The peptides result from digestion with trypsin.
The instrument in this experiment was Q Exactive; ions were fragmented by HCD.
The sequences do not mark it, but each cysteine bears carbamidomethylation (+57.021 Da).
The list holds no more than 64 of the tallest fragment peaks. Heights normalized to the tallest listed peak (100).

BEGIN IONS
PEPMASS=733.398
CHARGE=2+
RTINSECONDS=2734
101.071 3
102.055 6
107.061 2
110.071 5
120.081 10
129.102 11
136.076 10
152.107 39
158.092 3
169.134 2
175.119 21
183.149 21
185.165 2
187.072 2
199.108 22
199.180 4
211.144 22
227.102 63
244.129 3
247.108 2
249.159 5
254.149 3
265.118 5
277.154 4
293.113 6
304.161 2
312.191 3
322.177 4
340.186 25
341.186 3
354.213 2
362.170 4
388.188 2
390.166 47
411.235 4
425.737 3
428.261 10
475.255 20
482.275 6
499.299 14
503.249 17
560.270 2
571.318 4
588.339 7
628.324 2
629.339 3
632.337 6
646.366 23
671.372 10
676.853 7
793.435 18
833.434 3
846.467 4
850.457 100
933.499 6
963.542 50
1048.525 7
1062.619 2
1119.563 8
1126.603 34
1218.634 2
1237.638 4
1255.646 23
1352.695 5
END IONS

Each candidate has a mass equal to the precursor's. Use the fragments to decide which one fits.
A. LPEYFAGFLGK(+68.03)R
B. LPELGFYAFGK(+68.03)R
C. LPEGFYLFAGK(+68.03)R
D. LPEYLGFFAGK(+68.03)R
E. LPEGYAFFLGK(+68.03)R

D, namely LPEYLGFFAGK(+68.03)R.

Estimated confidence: 99%
Labelled peaks:
m/z 175.119: y1
m/z 428.261: y3
m/z 499.299: y4
m/z 646.366: y5
m/z 793.435: y6
m/z 850.457: y7
m/z 963.542: y8
m/z 482.275: y8(2+)
m/z 1126.603: y9
m/z 1255.646: y10
m/z 628.324: y10(2+)
m/z 1352.695: y11
m/z 676.853: y11(2+)
m/z 211.144: b2
m/z 340.186: b3
m/z 503.249: b4
m/z 158.092: y1-NH3
m/z 354.213: y2-NH3
m/z 411.235: y3-NH3
m/z 629.339: y5-NH3
m/z 833.434: y7-NH3
m/z 1237.638: y10-H2O
m/z 322.177: b3-H2O
m/z 183.149: a2
m/z 312.191: a3
m/z 475.255: a4
m/z 199.108: int. PE-CO
m/z 227.102: int. PE
m/z 249.159: int. YL-CO
m/z 254.149: int. GK(+68.03)
m/z 265.118: int. EY-CO
m/z 277.154: int. YL
m/z 293.113: int. EY
m/z 390.166: int. PEY
m/z 560.270: int. PEYLG
m/z 102.055: E immonium
m/z 120.081: F immonium
m/z 136.076: Y immonium